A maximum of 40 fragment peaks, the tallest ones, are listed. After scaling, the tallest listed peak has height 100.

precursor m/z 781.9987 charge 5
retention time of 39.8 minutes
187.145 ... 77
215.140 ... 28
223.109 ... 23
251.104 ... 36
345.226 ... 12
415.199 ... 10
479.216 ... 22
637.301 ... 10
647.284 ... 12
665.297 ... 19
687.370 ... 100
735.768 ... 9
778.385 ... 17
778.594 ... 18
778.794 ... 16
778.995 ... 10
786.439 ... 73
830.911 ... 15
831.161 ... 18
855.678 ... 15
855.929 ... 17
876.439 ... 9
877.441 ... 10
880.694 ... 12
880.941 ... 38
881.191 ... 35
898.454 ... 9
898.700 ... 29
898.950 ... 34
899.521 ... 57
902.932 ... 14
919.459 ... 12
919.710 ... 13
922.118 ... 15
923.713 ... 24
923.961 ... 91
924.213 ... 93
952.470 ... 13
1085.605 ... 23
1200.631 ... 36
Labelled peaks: 187.145 [a2+] | 215.140 [b2+] | 345.226 [y3+] | 778.594 [p-NH3^5] | 778.794 [p-NH3^5 iso1] | 778.995 [p-NH3^5 iso2] | 877.441 [b26+++] | 902.932 [y16++] | 952.470 [y17++]
Likeliest peptide: TLTATVEDAIKHGADGVSVHVNLGDETERDMLADLGR (0.60); something else (0.40)
Precursor neutral mass: 3904.957 Da
Likely interfering peptide: SYIDWIVPNTDLK (2+, m/z 782.41): 251.104 [b2+] | 479.216 [b4+] | 665.297 [b5+] | 687.370 [y6+] | 778.385 [b6+] | 786.439 [y7+] | 899.521 [y8+] | 1085.605 [y9+] | 1200.631 [y10+]

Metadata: Species in the dataset: Nitratidesulfovibrio vulgaris str. Hildenborough and Methanococcus maripaludis S2. The sample: material: whole cells; medium: CCMA medium, anaerobic, 37 °C; time: stationary phase. Proteolysis: trypsin. For these measurements the instrument was Orbitrap Exploris 480 and fragmentation was done by HCD.